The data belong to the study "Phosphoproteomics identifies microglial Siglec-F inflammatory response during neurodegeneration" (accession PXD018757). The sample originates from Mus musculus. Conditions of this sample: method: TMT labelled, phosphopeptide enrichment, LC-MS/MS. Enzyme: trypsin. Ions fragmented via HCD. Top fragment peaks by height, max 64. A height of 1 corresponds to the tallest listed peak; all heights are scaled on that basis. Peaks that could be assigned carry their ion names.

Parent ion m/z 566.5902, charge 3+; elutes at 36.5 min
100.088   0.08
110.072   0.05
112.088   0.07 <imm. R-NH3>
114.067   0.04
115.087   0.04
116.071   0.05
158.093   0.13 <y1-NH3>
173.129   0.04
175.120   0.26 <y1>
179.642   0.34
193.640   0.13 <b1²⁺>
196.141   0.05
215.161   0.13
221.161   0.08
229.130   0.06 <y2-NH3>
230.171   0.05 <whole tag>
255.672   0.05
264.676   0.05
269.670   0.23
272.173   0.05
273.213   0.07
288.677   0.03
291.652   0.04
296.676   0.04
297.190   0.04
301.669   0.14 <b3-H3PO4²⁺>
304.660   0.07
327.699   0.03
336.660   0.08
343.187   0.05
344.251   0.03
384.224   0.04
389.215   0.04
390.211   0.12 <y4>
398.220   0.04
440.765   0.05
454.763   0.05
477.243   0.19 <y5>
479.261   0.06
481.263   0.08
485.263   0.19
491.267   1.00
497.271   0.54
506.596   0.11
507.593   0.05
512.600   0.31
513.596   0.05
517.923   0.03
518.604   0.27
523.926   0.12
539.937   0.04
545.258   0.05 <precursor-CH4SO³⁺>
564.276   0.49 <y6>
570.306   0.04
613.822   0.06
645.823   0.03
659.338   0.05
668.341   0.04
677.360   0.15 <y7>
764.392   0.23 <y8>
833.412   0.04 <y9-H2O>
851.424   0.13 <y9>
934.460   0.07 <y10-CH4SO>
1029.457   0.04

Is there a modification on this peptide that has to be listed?
Affirmative: a TMT 6/10/11-plex tag on the N-terminus, oxidation on M2, phosphorylation on S3 and oxidation on M4.

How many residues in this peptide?
Number of residues: 13.

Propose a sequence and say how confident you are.
(tmt)-RM(ox)S(ph)M(ox)SSISSGSAR
Estimated confidence: very strong, 98%
Other candidates: none

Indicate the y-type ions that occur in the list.
y1, y4, y5, y6, y7, y8 and y9.

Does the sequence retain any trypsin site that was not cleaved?
No cut occurred after R1, so the count is 1.

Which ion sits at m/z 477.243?
Peak at m/z 477.243, assigned y5: the last 5 residues (SGSAR), charge 1+.

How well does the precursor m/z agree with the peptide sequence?
The calculated m/z comes out at 566.5898, for an error of +0.7 ppm.